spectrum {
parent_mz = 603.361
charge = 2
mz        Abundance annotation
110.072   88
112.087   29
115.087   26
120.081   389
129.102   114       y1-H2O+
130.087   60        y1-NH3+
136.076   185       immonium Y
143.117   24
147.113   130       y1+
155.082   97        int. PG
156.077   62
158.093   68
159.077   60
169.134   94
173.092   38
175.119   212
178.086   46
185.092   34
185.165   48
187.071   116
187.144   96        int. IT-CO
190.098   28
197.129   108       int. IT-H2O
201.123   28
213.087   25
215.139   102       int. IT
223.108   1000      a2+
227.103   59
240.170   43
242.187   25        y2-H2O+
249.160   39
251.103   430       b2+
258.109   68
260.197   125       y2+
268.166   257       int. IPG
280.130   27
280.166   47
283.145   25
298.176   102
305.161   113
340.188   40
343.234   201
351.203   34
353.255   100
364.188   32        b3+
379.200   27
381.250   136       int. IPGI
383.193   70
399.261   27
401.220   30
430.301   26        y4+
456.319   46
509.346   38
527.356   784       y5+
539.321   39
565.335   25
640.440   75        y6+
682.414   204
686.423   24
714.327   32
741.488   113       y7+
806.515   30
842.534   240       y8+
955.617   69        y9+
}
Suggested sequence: SYITTIPGILK (about even, 50%); alternatively SYLTTLPGILK (about even, 50%)
Measured neutral mass: 1204.707 Da

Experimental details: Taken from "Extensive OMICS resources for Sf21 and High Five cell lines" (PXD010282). Organisms in this study: Spodoptera frugiperda and Trichoplusia ni. Experimental condition: strain: Sf21; material: cells; extract: tryptic peptides, high pH reversed-phase prefractionated; method: MaxQuant Andromeda peak list, HCD FTMS. Peptides were produced with trypsin as the protease. Peaks come from MaxQuant's processed lists, in which most multiply charged fragments are given as 1+.